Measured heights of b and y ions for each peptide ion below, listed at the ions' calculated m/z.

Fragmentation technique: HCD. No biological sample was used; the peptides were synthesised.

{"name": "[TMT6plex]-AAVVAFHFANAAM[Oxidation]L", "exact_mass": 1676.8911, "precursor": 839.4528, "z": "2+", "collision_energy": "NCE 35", "productMz": [788.487, 463.276, 664.869, 641.418, 629.351, 536.811, 572.329, 700.388, 570.381, 471.313, 925.546, 301.207, 372.244, 279.137, 1072.614], "y": [100, 91, 85, 65, 62, 54, 45, 23, 22, 21, 19, 14, 12, 11, 8], "annotation": ["b6", "b7^2+", "b11^2+", "b5", "b10^2+", "b8^2+", "b9^2+", "b12^2+", "b4", "b3", "b7", "b1", "b2", "y2", "b8"]}

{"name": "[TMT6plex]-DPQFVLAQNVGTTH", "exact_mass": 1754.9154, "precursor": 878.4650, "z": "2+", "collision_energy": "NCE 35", "productMz": [156.077, 345.197, 816.445, 717.377, 257.124, 929.529, 415.194, 1000.567, 570.308, 1128.625, 1242.668, 358.172, 514.262, 628.305, 827.401, 1341.736, 940.485, 1411.733, 442.250, 756.363, 1186.621, 1398.758, 1499.806, 1600.853], "y": [100, 75, 60, 45, 42, 41, 31, 28, 19, 15, 13, 12, 11, 8, 7, 6, 4, 4, 3, 3, 2, 2, 2, 1], "annotation": ["y1", "b1", "b5", "b4", "y2", "b6", "y4", "b7", "b3", "b8", "b9", "y3", "y5", "y6", "y8", "b10", "y9", "y13", "b2", "y7", "y11", "b11", "b12", "b13"]}

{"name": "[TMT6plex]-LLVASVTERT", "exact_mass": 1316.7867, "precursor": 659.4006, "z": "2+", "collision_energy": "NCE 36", "productMz": [343.254, 975.547, 456.338, 599.871, 713.476, 862.463, 276.167, 555.407, 763.394, 626.444, 812.544, 913.592, 692.357, 1042.635, 405.209, 506.257, 120.066, 605.325], "y": [100, 67, 63, 47, 47, 45, 42, 41, 38, 34, 21, 18, 17, 12, 7, 7, 5, 5], "annotation": ["b1", "y9", "b2", "b9^2+", "b5", "y8", "y2", "b3", "y7", "b4", "b6", "b7", "y6", "b8", "y3", "y4", "y1", "y5"]}

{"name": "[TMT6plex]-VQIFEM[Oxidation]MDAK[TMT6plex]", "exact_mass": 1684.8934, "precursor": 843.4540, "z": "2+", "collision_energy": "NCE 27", "productMz": [447.313, 329.239, 457.297, 570.381, 1239.595, 376.276, 717.450, 846.492, 1116.527, 1357.669], "y": [100, 44, 33, 33, 33, 22, 22, 22, 22, 11], "annotation": ["y2", "b1", "b2", "b3", "b8", "y1", "b4", "b5", "y7", "y9"]}

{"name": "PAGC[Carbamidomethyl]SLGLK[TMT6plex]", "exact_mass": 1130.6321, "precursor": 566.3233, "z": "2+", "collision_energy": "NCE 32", "productMz": [546.381, 963.549, 746.497, 376.276, 659.465, 1034.587, 169.097, 489.360, 906.528, 226.119, 386.149, 473.181, 586.265, 453.768], "y": [100, 60, 47, 39, 39, 27, 18, 17, 14, 13, 12, 6, 3, 2], "annotation": ["y3", "y7", "y5", "y1", "y4", "y8", "b2", "y2", "y6", "b3", "b4", "b5", "b6", "y6^2+"]}

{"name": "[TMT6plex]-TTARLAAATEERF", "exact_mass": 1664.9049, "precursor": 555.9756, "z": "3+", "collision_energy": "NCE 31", "productMz": [608.348, 451.230, 672.870, 330.206, 322.187, 823.394, 543.827, 493.303, 681.320, 752.357, 166.086, 503.303, 894.432, 1007.516, 422.266, 457.785, 580.273, 668.354, 386.748], "y": [100, 40, 34, 20, 16, 16, 10, 8, 8, 8, 6, 6, 6, 6, 4, 4, 4, 4, 2], "annotation": ["b10^2+", "y3", "b11^2+", "b4^2+", "y2", "y7", "b9^2+", "b8^2+", "y5", "y6", "y1", "b3", "y8", "y9", "b6^2+", "b7^2+", "y4", "y12^2+", "b5^2+"]}